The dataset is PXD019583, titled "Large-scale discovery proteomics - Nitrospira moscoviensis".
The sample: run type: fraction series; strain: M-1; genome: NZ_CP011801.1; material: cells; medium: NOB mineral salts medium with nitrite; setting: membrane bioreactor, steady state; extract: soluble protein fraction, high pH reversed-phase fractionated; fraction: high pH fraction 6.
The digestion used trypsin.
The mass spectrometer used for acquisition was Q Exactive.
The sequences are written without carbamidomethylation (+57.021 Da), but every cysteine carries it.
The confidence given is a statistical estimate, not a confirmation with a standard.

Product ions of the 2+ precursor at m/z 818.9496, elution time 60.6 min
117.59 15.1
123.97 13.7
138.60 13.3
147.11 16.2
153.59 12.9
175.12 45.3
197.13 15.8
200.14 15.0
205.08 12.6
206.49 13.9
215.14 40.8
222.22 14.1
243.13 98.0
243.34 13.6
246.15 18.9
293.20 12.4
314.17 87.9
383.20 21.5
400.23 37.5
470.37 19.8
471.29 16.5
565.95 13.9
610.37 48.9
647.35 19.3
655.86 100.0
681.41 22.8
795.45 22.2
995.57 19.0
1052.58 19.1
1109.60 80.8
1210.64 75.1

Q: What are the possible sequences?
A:
  LEALTGGSLNAPLPQR	very strong, 99%

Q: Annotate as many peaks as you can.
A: 175.12 [y1] | 215.14 [a2] | 243.13 [b2] | 314.17 [b3] | 383.20 [y3-NH3] | 400.23 [y3] | 610.37 [y5] | 681.41 [y6] | 795.45 [y7] | 995.57 [y9] | 1052.58 [y10] | 1109.60 [y11] | 1210.64 [y12]